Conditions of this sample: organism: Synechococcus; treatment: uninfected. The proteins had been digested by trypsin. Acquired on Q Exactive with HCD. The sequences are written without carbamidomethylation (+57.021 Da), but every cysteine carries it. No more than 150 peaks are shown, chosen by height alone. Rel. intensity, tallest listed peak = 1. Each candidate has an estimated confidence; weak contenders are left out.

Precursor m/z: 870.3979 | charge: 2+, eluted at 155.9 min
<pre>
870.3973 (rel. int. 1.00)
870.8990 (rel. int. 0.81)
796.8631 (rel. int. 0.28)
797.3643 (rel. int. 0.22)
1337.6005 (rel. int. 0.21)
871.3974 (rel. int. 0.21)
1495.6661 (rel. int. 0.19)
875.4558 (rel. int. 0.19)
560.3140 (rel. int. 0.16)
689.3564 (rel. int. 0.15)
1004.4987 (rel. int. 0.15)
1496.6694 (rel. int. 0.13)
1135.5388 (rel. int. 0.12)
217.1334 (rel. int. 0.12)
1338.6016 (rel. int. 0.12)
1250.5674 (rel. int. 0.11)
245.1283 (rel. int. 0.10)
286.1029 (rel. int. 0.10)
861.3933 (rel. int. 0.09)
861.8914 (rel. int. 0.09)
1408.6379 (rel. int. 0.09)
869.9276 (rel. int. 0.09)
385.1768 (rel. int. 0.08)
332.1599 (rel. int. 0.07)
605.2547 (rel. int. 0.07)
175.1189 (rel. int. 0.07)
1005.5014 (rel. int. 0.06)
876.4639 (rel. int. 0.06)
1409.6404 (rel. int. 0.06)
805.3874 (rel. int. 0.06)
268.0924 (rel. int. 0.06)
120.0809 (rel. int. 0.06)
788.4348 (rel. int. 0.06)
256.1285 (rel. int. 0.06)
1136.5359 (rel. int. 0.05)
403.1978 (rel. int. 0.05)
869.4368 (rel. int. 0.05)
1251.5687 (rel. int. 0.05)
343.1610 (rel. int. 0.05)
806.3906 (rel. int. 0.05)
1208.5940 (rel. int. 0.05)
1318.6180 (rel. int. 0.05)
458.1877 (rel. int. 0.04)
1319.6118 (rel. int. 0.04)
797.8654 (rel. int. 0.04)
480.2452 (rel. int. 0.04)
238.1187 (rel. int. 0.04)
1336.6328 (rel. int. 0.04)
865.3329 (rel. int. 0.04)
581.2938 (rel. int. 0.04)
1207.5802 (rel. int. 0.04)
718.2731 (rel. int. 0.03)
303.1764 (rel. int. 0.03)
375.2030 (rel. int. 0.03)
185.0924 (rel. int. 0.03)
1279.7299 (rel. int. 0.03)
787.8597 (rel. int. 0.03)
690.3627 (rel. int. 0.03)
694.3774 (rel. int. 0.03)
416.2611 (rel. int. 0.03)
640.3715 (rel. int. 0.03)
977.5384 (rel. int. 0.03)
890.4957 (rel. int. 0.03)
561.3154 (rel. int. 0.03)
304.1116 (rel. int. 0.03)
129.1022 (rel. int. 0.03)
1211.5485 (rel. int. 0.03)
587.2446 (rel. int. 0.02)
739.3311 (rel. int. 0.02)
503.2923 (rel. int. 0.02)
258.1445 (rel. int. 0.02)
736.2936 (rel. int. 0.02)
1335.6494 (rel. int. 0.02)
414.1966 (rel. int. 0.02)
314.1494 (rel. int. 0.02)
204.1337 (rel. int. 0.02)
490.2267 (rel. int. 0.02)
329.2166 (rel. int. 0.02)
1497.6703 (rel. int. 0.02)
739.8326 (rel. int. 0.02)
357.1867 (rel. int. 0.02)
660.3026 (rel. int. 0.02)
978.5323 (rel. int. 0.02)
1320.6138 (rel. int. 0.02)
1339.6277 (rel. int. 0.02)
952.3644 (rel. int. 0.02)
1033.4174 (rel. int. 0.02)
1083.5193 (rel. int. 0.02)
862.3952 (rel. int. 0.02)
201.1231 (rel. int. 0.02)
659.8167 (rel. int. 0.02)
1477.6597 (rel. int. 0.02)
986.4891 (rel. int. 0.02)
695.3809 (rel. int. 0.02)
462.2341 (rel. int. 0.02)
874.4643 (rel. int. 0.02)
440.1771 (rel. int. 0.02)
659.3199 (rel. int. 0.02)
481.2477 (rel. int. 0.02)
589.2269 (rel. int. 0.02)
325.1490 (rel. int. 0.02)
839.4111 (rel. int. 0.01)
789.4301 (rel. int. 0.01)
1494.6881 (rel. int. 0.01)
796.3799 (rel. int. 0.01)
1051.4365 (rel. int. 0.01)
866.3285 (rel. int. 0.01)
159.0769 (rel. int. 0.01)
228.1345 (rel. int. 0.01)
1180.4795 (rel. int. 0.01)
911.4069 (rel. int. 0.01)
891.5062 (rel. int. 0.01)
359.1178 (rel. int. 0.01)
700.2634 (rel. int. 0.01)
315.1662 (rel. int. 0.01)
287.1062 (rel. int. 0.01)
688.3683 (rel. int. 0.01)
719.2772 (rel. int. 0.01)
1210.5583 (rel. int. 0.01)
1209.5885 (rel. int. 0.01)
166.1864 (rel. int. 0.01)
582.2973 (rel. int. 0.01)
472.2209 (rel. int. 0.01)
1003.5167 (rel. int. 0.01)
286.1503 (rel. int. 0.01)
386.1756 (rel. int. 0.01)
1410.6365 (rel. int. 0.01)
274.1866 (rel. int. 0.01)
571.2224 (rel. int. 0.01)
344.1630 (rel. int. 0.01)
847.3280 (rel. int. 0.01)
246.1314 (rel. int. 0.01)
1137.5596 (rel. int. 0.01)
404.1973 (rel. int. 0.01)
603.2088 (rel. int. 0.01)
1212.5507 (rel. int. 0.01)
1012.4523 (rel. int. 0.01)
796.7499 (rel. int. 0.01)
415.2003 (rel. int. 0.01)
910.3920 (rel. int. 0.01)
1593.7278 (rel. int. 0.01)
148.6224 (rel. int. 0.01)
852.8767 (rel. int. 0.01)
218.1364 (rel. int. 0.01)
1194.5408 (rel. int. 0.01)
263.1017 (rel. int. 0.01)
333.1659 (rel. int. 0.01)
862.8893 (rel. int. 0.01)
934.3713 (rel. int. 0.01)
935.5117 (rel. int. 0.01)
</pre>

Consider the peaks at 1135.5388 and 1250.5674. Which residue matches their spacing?
The step is 115.0286; aspartate (D) has residue mass 115.0269 and matches it.

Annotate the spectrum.
y1 at 175.1189, y2 at 303.1764, y3 at 416.2611, y4 at 503.2923, y5 at 560.3140, y6 at 689.3564, y8 at 875.4558, y9 at 1004.4987, y10 at 1135.5388, y11 at 1250.5674, y12 at 1337.6005, y13 at 1408.6379, y14 at 1495.6661, y15++ at 796.8631, b2 at 245.1283, b3 at 332.1599, b4 at 403.1978, b5 at 490.2267, b6 at 605.2547, b7 at 736.2936, b8 at 865.3329, b9 at 952.3644, b10 at 1051.4365, b11 at 1180.4795, y2-NH3 at 286.1503, y9-H2O at 986.4891, y12-H2O++ at 660.3026, y14-H2O at 1477.6597, y14-H2O++ at 739.3311, y15-H2O++ at 787.8597, b3-H2O at 314.1494, b5-H2O at 472.2209, b6-H2O at 587.2446, b8-H2O at 847.3280, a2 at 217.1334, a4 at 375.2030, a5 at 462.2341, p-H2O++ at 861.3933, p++ at 870.3973, internal SA at 159.0769, internal PS at 185.0924, internal SI at 201.1231, internal PSA-H2O at 238.1187, internal PSA at 256.1285, internal GSI at 258.1445, internal PSAS at 343.1610, internal PSASD at 458.1877, internal PSASDM at 589.2269, immonium F at 120.0809, a2 M+1 at 218.1364, b2 M+1 at 246.1314, b3 M+1 at 333.1659, internal PSAS M+1 at 344.1630, b4 M+1 at 404.1973, y5 M+1 at 561.3154, y6 M+1 at 690.3627, y14-H2O++ M+1 at 739.8326, y15++ M+1 at 797.3643, y15++ M+2 at 797.8654, p-H2O++ M+1 at 861.8914, p-H2O++ M+2 at 862.3952, p-H2O++ M+3 at 862.8893, b8 M+1 at 866.3285, p++ M+1 at 870.8990, p++ M+2 at 871.3974, y8 M+1 at 876.4639, y9 M+1 at 1005.5014, y10 M+1 at 1136.5359, y11 M+1 at 1251.5687, y12 M+1 at 1338.6016, y13 M+1 at 1409.6404, y13 M+2 at 1410.6365, y14 M+1 at 1496.6694, y14 M+2 at 1497.6703

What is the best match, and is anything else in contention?
1) FPSASDMESVQ[Deamidated]GSIQR, 99%

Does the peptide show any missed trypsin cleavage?
Zero missed sites.

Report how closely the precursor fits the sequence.
With a calculated m/z of 870.3989, the error comes to -1.1 ppm.

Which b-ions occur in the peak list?
b2, b3, b4, b5, b6, b7, b8, b9, b10 and b11.